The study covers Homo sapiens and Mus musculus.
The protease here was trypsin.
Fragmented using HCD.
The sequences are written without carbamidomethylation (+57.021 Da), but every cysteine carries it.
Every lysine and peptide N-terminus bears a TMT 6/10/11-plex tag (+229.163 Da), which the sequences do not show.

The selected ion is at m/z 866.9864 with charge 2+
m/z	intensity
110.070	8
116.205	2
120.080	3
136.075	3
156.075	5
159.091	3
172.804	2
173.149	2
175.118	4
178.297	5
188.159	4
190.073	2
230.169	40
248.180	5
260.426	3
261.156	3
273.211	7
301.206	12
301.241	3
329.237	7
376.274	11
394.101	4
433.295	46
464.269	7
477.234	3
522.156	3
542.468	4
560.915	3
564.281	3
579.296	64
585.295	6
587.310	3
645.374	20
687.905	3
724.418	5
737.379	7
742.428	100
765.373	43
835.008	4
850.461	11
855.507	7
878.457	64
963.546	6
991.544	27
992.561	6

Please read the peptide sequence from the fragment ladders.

Precursor m/z 866.9864, charge 2+, neutral mass 1731.958 Da.

With water plus a proton (19.018) as the starting point, the y ladder from the C-terminus reads:
y1 376.274: +357.256 = K(+229.16)
y2 433.295: +57.021 = G
y4 645.374: +212.079 = possibly D + P
y5 742.428: +97.054 = P
y6 855.507: +113.079 = L/I
What is left from the last y ion to MH+: 877.46 = a stretch that the mass alone does not identify

With a proton (1.007) as the starting point, the b ladder from the N-terminus reads:
b1 301.206: +300.199 = A with the terminal +229.16
b2 464.269: +163.063 = Y
b3 579.296: +115.027 = D
b4 765.373: +186.077 = W
b5 878.457: +113.084 = L/I
b6 991.544: +113.087 = L/I

Result: AYDWLLP[gap 212.079]GK, incomplete where a mass is shown. L = Leu or Ile.

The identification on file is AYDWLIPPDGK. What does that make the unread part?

The gap of 212.079 is PD, calculated 212.080.
The peptide's calculated mass is 1731.960 Da.

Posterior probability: 0.99
Fragment ions: 136.075 (imm. Y), 159.091 (imm. W), 230.169 (whole tag), 273.211 (a1), 301.206 (b1), 376.274 (y1), 433.295 (y2), 464.269 (b2), 579.296 (b3), 645.374 (y4), 724.418 (y5-H2O), 737.379 (a4), 742.428 (y5), 765.373 (b4), 850.461 (a5), 855.507 (y6), 878.457 (b5), 963.546 (a6), 991.544 (b6)